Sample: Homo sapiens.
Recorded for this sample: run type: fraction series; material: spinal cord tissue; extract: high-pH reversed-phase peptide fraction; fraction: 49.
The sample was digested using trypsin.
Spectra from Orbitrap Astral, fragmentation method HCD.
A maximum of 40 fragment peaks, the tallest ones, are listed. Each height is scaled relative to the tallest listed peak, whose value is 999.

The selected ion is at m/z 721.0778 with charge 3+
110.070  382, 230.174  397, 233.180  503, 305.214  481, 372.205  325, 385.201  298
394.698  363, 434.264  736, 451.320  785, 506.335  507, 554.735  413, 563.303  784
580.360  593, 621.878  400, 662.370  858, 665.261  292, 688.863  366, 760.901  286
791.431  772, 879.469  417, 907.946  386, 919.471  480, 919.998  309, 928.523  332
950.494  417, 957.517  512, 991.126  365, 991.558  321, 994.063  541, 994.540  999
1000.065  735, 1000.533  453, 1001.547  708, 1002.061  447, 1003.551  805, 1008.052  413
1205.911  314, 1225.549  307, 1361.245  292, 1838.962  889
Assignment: (tmtpro)-EEVEQETK(tmtpro)EK(tmtpro)
P(correct): 0.98
PTMs: a TMTpro tag on the N-terminus, a TMTpro tag on K8 and a TMTpro tag on K10
Elemental formula: C75[13C]21H160N16[15N]6O32
Calculated monoisotopic mass: 2160.2096 Da
Error: +0.9 ppm
Share of listed intensity explained: 29%
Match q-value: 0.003
Source protein: Neurofilament medium polypeptide (NEFM, P07197)
Location: 810-819
Measured neutral mass: 2160.212 Da
Annotation:
ion	m/z
b_3	662.37
y_1	451.32
b_2	563.30
b_8 2+	791.43
b_1	434.26
y_2	580.36
tag ion	305.21
b_5	919.47
y_5 2+	621.88